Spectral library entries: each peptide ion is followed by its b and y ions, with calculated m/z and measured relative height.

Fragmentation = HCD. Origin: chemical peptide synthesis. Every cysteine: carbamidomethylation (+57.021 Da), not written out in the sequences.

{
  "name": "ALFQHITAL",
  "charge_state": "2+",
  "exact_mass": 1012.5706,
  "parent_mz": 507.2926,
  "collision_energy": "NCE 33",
  "Mz": [132.1019, 185.1284, 203.1390, 304.1867, 332.1969, 341.6978, 406.2267, 415.2320, 460.2554, 554.3297, 597.3143, 682.3882, 710.3984, 811.4461, 829.4567, 882.4832, 942.5407],
  "h": [999, 699, 649, 60, 60, 80, 70, 70, 40, 350, 549, 200, 400, 480, 490, 210, 60],
  "ann": ["y1", "b2", "y2", "y3", "b3", "y6++", "b7++", "y7++", "b4", "y5", "b5", "y6", "b6", "b7", "y7", "b8", "y8"]
}

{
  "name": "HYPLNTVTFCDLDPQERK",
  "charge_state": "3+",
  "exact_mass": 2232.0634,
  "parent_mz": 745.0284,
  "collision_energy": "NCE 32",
  "Mz": [147.1128, 301.1295, 303.2139, 329.1876, 363.6821, 413.2163, 443.2431, 463.7402, 511.2664, 560.3151, 625.3093, 654.3061, 657.3679, 704.8299, 726.3569, 772.3948, 825.4254, 861.9094, 885.4789, 926.4730, 966.9778, 1000.5058, 1048.5095, 1073.5415, 1160.5365, 1307.6049, 1408.6526],
  "h": [70, 719, 40, 350, 70, 20, 20, 40, 40, 30, 110, 60, 999, 40, 190, 110, 80, 70, 130, 70, 360, 100, 80, 40, 170, 110, 180],
  "ann": ["y1", "b2", "y2", "y5++", "b6++", "b7++", "y7++", "b8++", "b4", "y4", "b5", "y10++", "y5", "y11++", "b6", "y6", "b7", "y14++", "y7", "b8", "y16++", "y8", "y17++", "b9", "y9", "y10", "y11"]
}

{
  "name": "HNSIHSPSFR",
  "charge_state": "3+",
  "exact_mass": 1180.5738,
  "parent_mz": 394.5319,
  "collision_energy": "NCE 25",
  "Mz": [175.1190, 252.1091, 253.6397, 295.1457, 297.1557, 322.1874, 338.6617, 339.1411, 365.6852, 409.2194, 430.7041, 452.2252, 465.7432, 506.2722, 522.7647, 589.2841, 593.3042, 676.3162, 730.3631],
  "h": [70, 110, 230, 799, 90, 20, 420, 80, 110, 130, 10, 430, 30, 999, 110, 70, 529, 20, 70],
  "ann": ["y1", "b2", "y4++", "b5++", "y5++", "y2", "b6++", "b3", "y6++", "y3", "b8++", "b4", "y8++", "y4", "y9++", "b5", "y5", "b6", "y6"]
}

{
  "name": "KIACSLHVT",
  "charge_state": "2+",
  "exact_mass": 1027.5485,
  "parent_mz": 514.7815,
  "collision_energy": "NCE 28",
  "Mz": [110.0706, 120.0655, 219.1339, 237.1307, 242.1863, 313.2234, 356.1928, 405.7182, 455.2524, 469.2769, 556.3090, 673.3702, 716.3396, 787.3767, 810.4291, 900.4608],
  "h": [110, 40, 110, 30, 50, 20, 80, 999, 410, 20, 30, 120, 60, 270, 210, 100],
  "ann": ["imm H", "y1", "y2", "b4++", "b2", "b3", "y3", "b7++", "b8++", "y4", "y5", "b6", "y6", "y7", "b7", "y8"]
}

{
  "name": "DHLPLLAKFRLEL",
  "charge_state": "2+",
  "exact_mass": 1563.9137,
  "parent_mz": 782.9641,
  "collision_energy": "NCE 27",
  "Mz": [132.1019, 253.0931, 366.1772, 530.3297, 576.3140, 596.3535, 600.3792, 652.8955, 656.9212, 677.3981, 689.3981, 717.4168, 725.4507, 760.4352, 805.4930, 876.5302, 888.5302, 989.6143, 1102.6982, 1199.7511, 1312.8351],
  "h": [10, 699, 999, 20, 40, 30, 170, 30, 200, 50, 60, 100, 210, 50, 70, 120, 20, 60, 30, 909, 60],
  "ann": ["y1", "b2", "b3", "y4", "b5", "b10++", "y10++", "b11++", "y11++", "y5", "b6", "b12++", "y12++", "b7", "y6", "y7", "b8", "y8", "y9", "y10", "y11"]
}

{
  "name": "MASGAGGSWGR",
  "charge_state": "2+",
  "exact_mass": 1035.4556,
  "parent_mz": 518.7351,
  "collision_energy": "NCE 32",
  "Mz": [175.1190, 203.0849, 232.1404, 290.1169, 345.6695, 347.1384, 374.1803, 417.6963, 418.2197, 505.2518, 562.2732, 619.2947, 690.3318, 747.3533, 834.3853, 905.4224],
  "h": [50, 400, 50, 110, 40, 40, 20, 40, 60, 70, 190, 839, 240, 420, 999, 280],
  "ann": ["y1", "b2", "y2", "b3", "y7++", "b4", "y8++", "y9++", "y3", "y4", "y5", "y6", "y7", "y8", "y9", "y10"]
}

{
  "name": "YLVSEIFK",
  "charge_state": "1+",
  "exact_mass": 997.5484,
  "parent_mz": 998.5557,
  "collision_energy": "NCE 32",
  "Mz": [147.1128, 277.1547, 294.1812, 376.2231, 407.2653, 592.2977, 623.3399, 705.3818, 722.4083],
  "h": [150, 999, 450, 250, 220, 350, 460, 150, 280],
  "ann": ["y1", "b2", "y2", "b3", "y3", "b5", "y5", "b6", "y6"]
}

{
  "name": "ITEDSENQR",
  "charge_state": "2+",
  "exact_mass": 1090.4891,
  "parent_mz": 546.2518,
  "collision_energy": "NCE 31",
  "Mz": [175.1190, 215.1390, 303.1775, 417.2205, 546.2631, 633.2951, 748.3220, 877.3646, 978.4123],
  "h": [40, 200, 60, 80, 120, 400, 519, 999, 689],
  "ann": ["y1", "b2", "y2", "y3", "y4", "y5", "y6", "y7", "y8"]
}